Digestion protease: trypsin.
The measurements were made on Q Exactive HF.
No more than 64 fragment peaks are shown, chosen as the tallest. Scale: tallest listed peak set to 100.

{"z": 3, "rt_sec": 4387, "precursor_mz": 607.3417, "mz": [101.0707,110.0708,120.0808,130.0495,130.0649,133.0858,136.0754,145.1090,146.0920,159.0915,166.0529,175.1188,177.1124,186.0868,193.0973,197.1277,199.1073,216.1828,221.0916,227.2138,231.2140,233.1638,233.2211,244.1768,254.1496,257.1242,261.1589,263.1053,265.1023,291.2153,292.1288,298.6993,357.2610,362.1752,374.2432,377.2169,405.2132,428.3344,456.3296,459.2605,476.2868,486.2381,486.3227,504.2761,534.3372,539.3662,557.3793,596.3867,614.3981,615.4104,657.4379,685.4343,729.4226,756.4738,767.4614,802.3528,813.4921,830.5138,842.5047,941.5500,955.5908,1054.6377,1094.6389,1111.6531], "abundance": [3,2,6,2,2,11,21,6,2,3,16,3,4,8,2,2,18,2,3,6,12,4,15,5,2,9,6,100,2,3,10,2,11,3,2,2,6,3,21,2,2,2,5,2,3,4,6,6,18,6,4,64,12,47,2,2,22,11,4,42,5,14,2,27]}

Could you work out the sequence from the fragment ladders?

Given a precursor m/z of 607.3417 and a charge of 3+, the neutral mass equals 1819.003 Da.

Start at 19.018 (water plus a proton) and follow the y series from the C-terminus:
y1 166.0529: +147.0351 = M(+15.99)
y2 263.1053: +97.0524 = P
y3 362.1752: +99.0699 = V
Beyond the last y ion, up to the whole peptide (MH+): 1457.84 = unidentified residues

b ions, from the N-terminus, starting at a proton (1.007):
b1 244.1768: +243.1695 = V with the terminal +144.10
b2 357.2610: +113.0842 = L/I
b3 456.3296: +99.0686 = V
b4 557.3793: +101.0497 = T
b5 614.3981: +57.0188 = G
b6 685.4343: +71.0362 = A
b7 756.4738: +71.0395 = A
b8 813.4921: +57.0183 = G
b9 941.5500: +128.0579 = Q
b10 1054.6377: +113.0877 = L/I
b11 1111.6531: +57.0154 = G

From b 1111.6531, y 362.1752 and the neutral mass: 347.19 = unidentified residues

These singly charged ions give only part of the sequence: [+144.1021]-VLVTGAAGQLG[gap 347.19]VPM[+15.9949]. Leu and Ile weigh the same, so both are written L.

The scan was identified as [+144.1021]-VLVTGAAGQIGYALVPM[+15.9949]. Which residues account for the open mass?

347.19 = YAL (calculated 347.185)
The peptide's calculated mass is 1819.004 Da.

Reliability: 99%
Peak labels: 101.0707 = Imm-Q, 136.0754 = Imm-Y, 145.1090 = tag ion, 166.0529 = y1, 186.0868 = internal GQ, 193.0973 = internal GY-CO, 197.1277 = internal VP, 199.1073 = y2-CH4SO, 216.1828 = a1, 221.0916 = internal GY, 244.1768 = b1, 257.1242 = internal AGQ, 263.1053 = y2, 292.1288 = internal GYA, 357.2610 = b2, 362.1752 = y3, 405.2132 = internal IGYA, 428.3344 = a3, 456.3296 = b3, 539.3662 = b4-H2O, 557.3793 = b4, 596.3867 = b5-H2O, 614.3981 = b5, 657.4379 = a6, 685.4343 = b6, 756.4738 = b7, 813.4921 = b8, 941.5500 = b9, 1054.6377 = b10, 1094.6389 = b11-NH3, 1111.6531 = b11